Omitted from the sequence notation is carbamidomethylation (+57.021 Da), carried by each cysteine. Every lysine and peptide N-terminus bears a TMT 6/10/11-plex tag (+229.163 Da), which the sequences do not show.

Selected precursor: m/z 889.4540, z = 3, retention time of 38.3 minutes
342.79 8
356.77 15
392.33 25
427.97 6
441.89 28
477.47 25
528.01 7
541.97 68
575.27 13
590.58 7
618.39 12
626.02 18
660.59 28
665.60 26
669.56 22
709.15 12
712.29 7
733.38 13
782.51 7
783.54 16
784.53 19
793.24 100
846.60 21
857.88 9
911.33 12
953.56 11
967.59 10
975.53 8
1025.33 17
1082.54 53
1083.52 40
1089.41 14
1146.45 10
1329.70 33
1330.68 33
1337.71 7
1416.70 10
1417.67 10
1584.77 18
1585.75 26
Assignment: SGGSGHAVAEPASPEQELDQNK, firm, 99%
Error: +2.0 ppm | Matched intensity: 92% | Cleavages seen: 16 of 21 | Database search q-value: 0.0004 | Neutral mass: 2665.340 Da | Order not fixed by the main ion series: S1-G5, P14-E15
Explained peaks:
m/z 793.24: y12(2+)
m/z 541.97: b10(2+)
m/z 1082.54: b10
m/z 1083.52: b10 isotope
m/z 1330.68: y9 isotope
m/z 1329.70: y9
m/z 660.59: b13-H2O(2+)
m/z 441.89: b8(2+)
m/z 665.60: y9(2+)
m/z 477.47: b9(2+)
m/z 392.33: b7(2+)
m/z 669.56: b13(2+)
m/z 846.60: b16(2+) or y5
m/z 1584.77: y12
m/z 626.02: b12(2+)
m/z 1025.33: b19(2+)
m/z 783.54: b7
m/z 356.77: b6(2+)
m/z 1089.41: b20(2+)
m/z 575.27: b5
m/z 733.38: y4
m/z 618.39: y3
m/z 709.15: y10(2+) or b14-H2O(2+)
m/z 911.33: b17(2+)
m/z 953.56: b9
m/z 1146.45: b21(2+)
m/z 1416.70: y10
m/z 1417.67: y10 isotope
m/z 967.59: b18(2+)
m/z 857.88: y13(2+)
m/z 975.53: y6
m/z 712.29: b6
m/z 590.58: b11(2+)
m/z 1337.71: b13
m/z 782.51: b15(2+)

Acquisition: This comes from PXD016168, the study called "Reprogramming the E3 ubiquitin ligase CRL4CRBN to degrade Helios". In terms of species, the sample is from Homo sapiens. The sample: run type: fraction series; strain: Jurkat; material: cells; health: T-cell acute lymphoblastic leukemia cell line; time: 4 hours; tmt channels: vehicle (DMSO) x3, ALV1 1 µM, ALV2 1 µM; fraction: 2. Digestion of the proteins employed trypsin. Mass spectrometer Orbitrap Fusion Lumos, fragmentation CID. Low-resolution MS/MS; allow 0.5 m/z on fragment masses.